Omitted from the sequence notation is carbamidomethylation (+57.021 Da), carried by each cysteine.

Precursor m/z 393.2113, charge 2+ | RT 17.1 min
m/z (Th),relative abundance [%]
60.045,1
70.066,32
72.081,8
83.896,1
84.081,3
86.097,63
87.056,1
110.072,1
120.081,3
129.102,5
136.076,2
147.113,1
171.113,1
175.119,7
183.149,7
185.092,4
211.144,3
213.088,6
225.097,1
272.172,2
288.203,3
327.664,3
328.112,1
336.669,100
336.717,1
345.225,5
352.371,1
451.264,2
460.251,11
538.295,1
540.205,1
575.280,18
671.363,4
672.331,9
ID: LPDDAVR, confident
Mass error: +0.2 ppm
Backbone bonds with an ion: 5 of 6
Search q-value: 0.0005
Neutral mass: 784.408 Da
Residues the ladder does not order: A5-V6
Peaks accounted for:
| m/z | ion |
|---|---|
| 336.669 | y6++ |
| 86.097 | imm(L/I) |
| 70.066 | imm(P) |
| 575.280 | y5 |
| 460.251 | y4 |
| 672.331 | y6 |
| 72.081 | imm(V) |
| 183.149 | a2 |
| 175.119 | y1 |
| 213.088 | internal-PD |
| 345.225 | y3 |
| 185.092 | internal-PD-CO |
| 327.664 | y6-H2O++ |
| 211.144 | b2 |
| 328.112 | internal-PDD |
| 171.113 | internal-AV |

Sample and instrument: The sample material stems from Psylliodes chrysocephalus. Recorded for this sample: material: whole body, adult females (pool of 4). Proteins were proteolysed with trypsin. Mass spectrometer Q Exactive, fragmentation HCD.